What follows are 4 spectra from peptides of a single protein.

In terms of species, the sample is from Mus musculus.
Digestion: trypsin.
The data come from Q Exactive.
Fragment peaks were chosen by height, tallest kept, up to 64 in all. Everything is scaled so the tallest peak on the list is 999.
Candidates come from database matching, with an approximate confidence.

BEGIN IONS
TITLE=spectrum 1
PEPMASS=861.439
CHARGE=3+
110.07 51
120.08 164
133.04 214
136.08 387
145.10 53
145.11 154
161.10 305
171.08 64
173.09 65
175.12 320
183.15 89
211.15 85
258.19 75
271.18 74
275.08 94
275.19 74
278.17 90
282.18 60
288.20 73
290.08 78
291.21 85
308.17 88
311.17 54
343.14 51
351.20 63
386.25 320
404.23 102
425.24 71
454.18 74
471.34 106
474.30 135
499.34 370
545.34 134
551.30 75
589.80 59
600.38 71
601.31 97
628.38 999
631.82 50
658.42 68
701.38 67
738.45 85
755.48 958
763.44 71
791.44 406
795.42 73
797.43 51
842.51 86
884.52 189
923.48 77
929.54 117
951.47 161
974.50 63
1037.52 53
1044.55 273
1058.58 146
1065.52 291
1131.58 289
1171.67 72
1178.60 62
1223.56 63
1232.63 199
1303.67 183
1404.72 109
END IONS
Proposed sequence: [iTRAQ4plex]-LQLEYC[Carbamidomethyl]NLTATSC[Carbamidomethyl]EPLASVLR (confidence 0.99)
What each peak is: immonium C(cam) (133.04), immonium Y (136.08), internal TA-CO (145.10), tag ion (145.11), internal TA (173.09), y1 (175.12), internal PL-CO (183.15), internal PL (211.15), b1 (258.19), y2-NH3 (271.18), internal C[Carbamidomethyl]N (275.08), internal PLA (282.18), y2 (288.20), internal C[Carbamidomethyl]E (290.08), b2 (386.25), a3 (471.34), y4 (474.30), b3 (499.34), y5 (545.34), a4 (600.38), b4 (628.38), y6 (658.42), y7-NH3 (738.45), y7 (755.48), a5 (763.44), b5 (791.44), y8 (884.52), a6 (923.48), b6 (951.47), a7 (1037.52), y9 (1044.55), b7 (1065.52), y10 (1131.58), b8 (1178.60), y11 (1232.63), y12 (1303.67), y13 (1404.72)

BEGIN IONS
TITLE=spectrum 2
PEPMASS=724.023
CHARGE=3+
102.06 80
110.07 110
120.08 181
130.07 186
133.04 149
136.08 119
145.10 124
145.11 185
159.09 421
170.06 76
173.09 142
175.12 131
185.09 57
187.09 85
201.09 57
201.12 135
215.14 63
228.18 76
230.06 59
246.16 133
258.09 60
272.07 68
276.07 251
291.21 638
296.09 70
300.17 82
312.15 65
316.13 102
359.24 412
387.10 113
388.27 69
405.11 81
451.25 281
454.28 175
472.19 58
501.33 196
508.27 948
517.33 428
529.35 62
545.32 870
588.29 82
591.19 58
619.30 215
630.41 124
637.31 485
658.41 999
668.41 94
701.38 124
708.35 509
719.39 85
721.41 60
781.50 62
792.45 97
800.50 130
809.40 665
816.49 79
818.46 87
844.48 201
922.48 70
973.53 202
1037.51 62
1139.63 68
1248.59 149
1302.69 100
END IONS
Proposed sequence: [iTRAQ4plex]-TLWLWEC[Carbamidomethyl]DITAEGC[Carbamidomethyl]K[iTRAQ4plex] (confidence 0.99)
What each peak is: immonium E (102.06), immonium C(cam) (133.04), internal TA-CO (145.10), tag ion (145.11), immonium W (159.09), internal TA (173.09), internal AE (201.09), internal IT (215.14), b1 (246.16), internal C[Carbamidomethyl]D (276.07), y1 (291.21), internal LW (300.17), internal WE (316.13), b2 (359.24), internal EC[Carbamidomethyl]D-H2O (387.10), internal EC[Carbamidomethyl]D (405.11), y2 (451.25), y3 (508.27), a3 (517.33), b3 (545.32), internal WEC[Carbamidomethyl]D (591.19), y4-H2O (619.30), a4 (630.41), y4 (637.31), b4 (658.41), y5 (708.35), y6 (809.40), a5 (816.49), b5 (844.48), y7 (922.48), b6 (973.53), y8 (1037.51), b8 (1248.59)

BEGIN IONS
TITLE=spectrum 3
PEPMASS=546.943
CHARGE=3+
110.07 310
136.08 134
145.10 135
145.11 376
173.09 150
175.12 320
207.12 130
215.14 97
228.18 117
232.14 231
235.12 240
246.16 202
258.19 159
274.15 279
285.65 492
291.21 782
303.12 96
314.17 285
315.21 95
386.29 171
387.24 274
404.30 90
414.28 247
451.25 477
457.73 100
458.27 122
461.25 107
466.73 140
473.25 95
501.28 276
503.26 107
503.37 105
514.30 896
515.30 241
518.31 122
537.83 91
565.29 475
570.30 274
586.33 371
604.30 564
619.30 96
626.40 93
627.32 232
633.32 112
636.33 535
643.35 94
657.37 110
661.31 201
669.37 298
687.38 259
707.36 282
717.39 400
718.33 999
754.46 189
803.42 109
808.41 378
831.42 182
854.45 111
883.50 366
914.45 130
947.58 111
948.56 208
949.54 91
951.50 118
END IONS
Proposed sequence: [iTRAQ4plex]-LENC[Carbamidomethyl]GITAANC[Carbamidomethyl]K[iTRAQ4plex] (confidence 0.99)
What each peak is: tag ion (145.11), b1 (258.19), y1 (291.21), b2 (387.24), y2 (451.25), y7++ (461.25), b3 (501.28), y3 (565.29), y4-NH3 (619.30), a4 (633.32), y4 (636.33), b4 (661.31), y5 (707.36), b5 (718.33), a6 (803.42), y6 (808.41), b6 (831.42), b7-H2O (914.45)

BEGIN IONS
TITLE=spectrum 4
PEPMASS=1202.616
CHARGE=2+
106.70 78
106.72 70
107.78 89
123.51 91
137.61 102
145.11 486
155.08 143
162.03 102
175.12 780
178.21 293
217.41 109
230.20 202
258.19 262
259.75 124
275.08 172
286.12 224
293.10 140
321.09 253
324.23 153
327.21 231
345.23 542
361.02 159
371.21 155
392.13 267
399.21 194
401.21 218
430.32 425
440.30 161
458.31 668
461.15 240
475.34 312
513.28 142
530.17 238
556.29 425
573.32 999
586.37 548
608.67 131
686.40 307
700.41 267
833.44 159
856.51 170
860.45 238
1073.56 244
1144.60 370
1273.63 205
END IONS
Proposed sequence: [iTRAQ4plex]-LSLQNC[Carbamidomethyl]GLTEAGC[Carbamidomethyl]GILPGMLR (confidence 0.99)
What each peak is: tag ion (145.11), internal PG (155.08), y1 (175.12), a1 (230.20), b1 (258.19), internal NC[Carbamidomethyl] (275.08), internal PGM (286.12), internal ILP (324.23), b2-H2O (327.21), b2 (345.23), internal LPGM (399.21), a3 (430.32), b3-H2O (440.30), b3 (458.31), y5-NH3 (556.29), y5 (573.32), b4 (586.37), y6 (686.40), b5 (700.41), y8 (856.51), b6 (860.45), y10 (1073.56), y11 (1144.60), y12 (1273.63)

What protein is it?
Ribonuclease inhibitor (Rnh1, Q91VI7).

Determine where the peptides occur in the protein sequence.
LSLQNCGLTEAGCGILPGMLR (85-105), LQLEYCNLTATSCEPLASVLR (142-162), LENCGITAANCK (201-212), TLWLWECDITAEGCK (255-269).

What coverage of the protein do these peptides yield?
Sequence coverage: 69/456 residues, 15%.